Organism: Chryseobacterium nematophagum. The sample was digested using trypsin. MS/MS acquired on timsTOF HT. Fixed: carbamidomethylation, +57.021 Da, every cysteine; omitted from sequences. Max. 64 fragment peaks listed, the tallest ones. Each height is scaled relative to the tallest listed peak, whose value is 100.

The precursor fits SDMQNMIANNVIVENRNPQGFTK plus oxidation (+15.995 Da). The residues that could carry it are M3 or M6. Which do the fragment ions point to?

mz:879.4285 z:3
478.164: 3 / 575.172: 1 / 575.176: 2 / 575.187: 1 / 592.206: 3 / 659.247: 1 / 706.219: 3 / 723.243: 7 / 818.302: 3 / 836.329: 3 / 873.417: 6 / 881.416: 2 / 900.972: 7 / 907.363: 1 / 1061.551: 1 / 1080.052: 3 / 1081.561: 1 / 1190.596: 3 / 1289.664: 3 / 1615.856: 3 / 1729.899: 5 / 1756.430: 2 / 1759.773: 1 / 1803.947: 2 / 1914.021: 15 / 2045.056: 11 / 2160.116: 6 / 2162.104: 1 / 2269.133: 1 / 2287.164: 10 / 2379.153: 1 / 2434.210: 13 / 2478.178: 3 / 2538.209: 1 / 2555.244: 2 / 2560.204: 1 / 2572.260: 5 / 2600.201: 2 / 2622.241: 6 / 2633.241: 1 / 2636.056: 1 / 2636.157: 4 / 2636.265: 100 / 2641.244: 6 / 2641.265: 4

The signal assigned to b5 at 592.206, y18 at 2045.056 and y20 at 2287.164 is compatible with M3 and not with M6. Site assignment: M3 (SDM[Oxidation]QNMIANNVIVENRNPQGFTK).

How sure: confident, 99%
Peak assignments: b4 478.164, b5-NH3 575.176, b5 592.206, b6-CH4SO 659.247, b6-NH3 706.219, b6 723.243, b7 836.329, prec-H2O+++ 873.417, y16++ 900.972, b8 907.363, y9 1061.551, y19++ 1080.052, y10 1190.596, y11 1289.664, y14 1615.856, y15 1729.899, y17 1914.021, y18 2045.056, y20-H2O 2269.133, y20 2287.164, y21 2434.210, prec 2636.265